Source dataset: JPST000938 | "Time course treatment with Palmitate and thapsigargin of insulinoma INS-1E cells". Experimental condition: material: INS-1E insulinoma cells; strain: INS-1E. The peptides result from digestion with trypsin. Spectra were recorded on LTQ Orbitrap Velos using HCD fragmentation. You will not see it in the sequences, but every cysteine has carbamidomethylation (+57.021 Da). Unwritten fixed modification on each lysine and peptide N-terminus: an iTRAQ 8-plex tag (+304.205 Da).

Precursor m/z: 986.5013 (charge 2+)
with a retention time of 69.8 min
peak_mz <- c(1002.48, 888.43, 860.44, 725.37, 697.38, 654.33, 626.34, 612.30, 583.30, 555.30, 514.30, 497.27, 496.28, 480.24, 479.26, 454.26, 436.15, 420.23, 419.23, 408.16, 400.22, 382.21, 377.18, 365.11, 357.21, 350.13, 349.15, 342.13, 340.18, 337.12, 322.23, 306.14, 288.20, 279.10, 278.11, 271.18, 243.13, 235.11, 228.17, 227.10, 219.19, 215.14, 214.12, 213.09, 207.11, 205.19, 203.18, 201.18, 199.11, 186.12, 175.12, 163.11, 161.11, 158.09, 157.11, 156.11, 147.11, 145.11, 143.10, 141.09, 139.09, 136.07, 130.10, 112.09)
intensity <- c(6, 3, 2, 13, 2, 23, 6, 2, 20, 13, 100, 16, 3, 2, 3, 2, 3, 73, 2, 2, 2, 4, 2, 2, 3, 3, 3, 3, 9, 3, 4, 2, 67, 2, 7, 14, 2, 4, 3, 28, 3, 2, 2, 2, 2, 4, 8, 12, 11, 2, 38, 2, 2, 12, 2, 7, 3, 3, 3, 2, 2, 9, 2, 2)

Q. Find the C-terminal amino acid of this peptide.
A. R (arginine).

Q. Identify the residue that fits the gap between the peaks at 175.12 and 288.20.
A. Here the gap is 113.08, a match for leucine or isoleucine (L/I) with its residue mass of 113.08.

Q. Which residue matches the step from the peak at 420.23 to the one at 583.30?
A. The step is 163.07; tyrosine (Y) has residue mass 163.06 and matches it.

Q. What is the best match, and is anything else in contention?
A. DYAAYNVLEDPELR
Estimated probability: 99%

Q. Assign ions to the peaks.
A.
mz,ion
514.30,y4
420.23,b1
288.20,y2
175.12,y1
227.10,PE internal
654.33,b3
583.30,b2
497.27,y4-NH3
271.18,y2-NH3
725.37,b4
555.30,a2
158.09,y1-NH3
199.11,PE-CO internal
136.07,Imm-Y
340.18,PEL internal
278.11,YN internal
626.34,a3
1002.48,b6
235.11,YA internal
888.43,b5
342.13,EDP internal
496.28,y4-H2O
349.15,AYN internal
697.38,a4
186.12,NV-CO internal
112.09,Imm-R-NH3
860.44,a5
207.11,YA-CO internal
306.14,YAA internal
377.18,YNV internal
214.12,NV internal
215.14,LE-CO internal
243.13,LE internal
612.30,y5-NH3
400.22,y3-NH3
157.11,y1-H2O
213.09,DP internal

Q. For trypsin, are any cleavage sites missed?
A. No.